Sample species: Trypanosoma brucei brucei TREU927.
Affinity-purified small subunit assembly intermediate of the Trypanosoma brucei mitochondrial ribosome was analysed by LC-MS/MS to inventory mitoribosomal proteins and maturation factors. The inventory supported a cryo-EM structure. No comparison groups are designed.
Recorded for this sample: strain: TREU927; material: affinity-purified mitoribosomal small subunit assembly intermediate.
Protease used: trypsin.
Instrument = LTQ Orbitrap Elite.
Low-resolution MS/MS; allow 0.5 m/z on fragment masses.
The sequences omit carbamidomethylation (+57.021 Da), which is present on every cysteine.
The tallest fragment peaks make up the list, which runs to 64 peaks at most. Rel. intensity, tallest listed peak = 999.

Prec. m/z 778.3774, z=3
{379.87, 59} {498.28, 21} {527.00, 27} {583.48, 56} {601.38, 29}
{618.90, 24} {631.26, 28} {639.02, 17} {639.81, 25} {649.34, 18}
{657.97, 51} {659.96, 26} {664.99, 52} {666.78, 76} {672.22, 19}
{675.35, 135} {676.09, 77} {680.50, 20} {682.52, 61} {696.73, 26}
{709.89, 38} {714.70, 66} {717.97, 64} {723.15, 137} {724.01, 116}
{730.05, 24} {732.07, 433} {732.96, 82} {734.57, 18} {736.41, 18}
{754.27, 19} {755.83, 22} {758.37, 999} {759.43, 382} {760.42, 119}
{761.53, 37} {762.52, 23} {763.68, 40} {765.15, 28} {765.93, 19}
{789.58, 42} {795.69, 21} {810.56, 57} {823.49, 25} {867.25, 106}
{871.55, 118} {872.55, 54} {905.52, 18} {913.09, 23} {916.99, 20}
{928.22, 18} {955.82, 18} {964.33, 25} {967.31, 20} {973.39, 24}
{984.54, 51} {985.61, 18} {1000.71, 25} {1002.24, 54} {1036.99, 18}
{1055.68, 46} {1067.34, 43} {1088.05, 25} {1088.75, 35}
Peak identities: 498.28 [y3] | 758.37 [y5] | 871.55 [y6] | 984.54 [y7] | 1055.68 [y8] | 810.56 [y14++] | 867.25 [y15++] | 1002.24 [y18++] | 601.38 [b6] | 675.35 [b14++] | 732.07 [b15++] | 723.15 [b15-H2O++] | 759.43 [y5 M+1] | 872.55 [y6 M+1] | 985.61 [y7 M+1]
ID: SNEGNVLSGGDILALIPYYCR with a sodium ion in place of a proton (+21.982 Da) (unlocalised) - strong
Protein's organism: Trypanosoma brucei